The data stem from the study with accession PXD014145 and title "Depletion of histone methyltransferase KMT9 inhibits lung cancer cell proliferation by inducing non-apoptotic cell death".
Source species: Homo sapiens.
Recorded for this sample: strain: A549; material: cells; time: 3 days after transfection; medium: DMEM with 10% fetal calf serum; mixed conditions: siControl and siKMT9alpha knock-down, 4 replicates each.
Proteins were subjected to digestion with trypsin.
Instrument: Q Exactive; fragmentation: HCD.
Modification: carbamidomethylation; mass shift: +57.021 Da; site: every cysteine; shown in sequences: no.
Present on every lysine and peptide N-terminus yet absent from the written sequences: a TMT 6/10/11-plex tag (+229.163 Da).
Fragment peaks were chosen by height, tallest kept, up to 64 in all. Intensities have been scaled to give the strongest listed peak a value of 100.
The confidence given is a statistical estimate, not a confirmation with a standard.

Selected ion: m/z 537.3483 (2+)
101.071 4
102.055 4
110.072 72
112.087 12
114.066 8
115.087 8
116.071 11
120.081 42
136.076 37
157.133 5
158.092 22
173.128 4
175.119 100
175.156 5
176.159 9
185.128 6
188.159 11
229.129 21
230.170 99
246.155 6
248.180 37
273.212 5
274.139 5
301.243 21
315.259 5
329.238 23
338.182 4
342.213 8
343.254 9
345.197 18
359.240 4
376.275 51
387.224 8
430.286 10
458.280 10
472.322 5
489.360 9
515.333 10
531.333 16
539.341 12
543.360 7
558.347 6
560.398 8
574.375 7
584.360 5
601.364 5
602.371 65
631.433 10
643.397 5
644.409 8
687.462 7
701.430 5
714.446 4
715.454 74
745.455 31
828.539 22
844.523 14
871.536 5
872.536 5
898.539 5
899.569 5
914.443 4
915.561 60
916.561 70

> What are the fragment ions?
mz,ion
175.119,y1 +R
246.155,y2 +A
359.240,y3 +L
472.322,y4 +L
543.360,y5 +A
644.409,y6 +T
745.455,y7 +T
329.238,b1 +V
430.286,b2 +T
531.333,b3 +T
602.371,b4 +A
715.454,b5 +L
828.539,b6 +L
899.569,b7 +A
158.092,y1-NH3
229.129,y2-NH3
342.213,y3-NH3
584.360,b4-H2O
301.243,a1
574.375,a4
687.462,a5
274.139,internal-TTA
387.224,internal-TTAL
112.087,imm. R-NH3
230.170,intact tag

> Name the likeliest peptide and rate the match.
VTTALLAR
Reliability: 0.99